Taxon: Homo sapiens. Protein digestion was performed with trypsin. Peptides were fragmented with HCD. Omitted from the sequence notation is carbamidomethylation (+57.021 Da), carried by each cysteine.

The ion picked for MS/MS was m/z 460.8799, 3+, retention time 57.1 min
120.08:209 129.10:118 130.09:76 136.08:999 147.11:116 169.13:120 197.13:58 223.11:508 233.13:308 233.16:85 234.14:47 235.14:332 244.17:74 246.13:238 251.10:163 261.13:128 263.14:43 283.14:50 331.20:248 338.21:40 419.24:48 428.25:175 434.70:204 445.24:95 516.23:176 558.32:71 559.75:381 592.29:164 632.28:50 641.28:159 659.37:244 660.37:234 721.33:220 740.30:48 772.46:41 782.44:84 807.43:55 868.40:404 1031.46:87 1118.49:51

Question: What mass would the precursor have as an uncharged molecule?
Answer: The m/z less the proton mass (1.00728), all multiplied by 3, is 1379.618 Da.

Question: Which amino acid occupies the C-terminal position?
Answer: Lysine (K).

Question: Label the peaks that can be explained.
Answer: 147.11: y1 +K, 592.29: y4 +CRE, 721.33: y5 +E, 868.40: y6 +F, 434.70: y6²⁺, 1031.46: y7 +Y, 516.23: y7²⁺, 1118.49: y8 +S, 559.75: y8²⁺, 641.28: y9²⁺ +Y, 263.14: b2 +VY, 129.10: y1-H2O, 130.09: y1-NH3, 632.28: y9-H2O²⁺, 235.14: a2, 223.11: int(YS-CO), 251.10: int(YS), 120.08: immonium F, 136.08: immonium Y

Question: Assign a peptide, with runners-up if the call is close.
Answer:
- VYSYFECREK	very high, 99%
Likely co-fragmented peptide: M[+15.9949]LTINPSK, charge 2, m/z 460.25; its peaks: 261.13: b2, 331.20: y3, 445.24: y4, 558.32: y5, 659.37: y6, 772.46: y7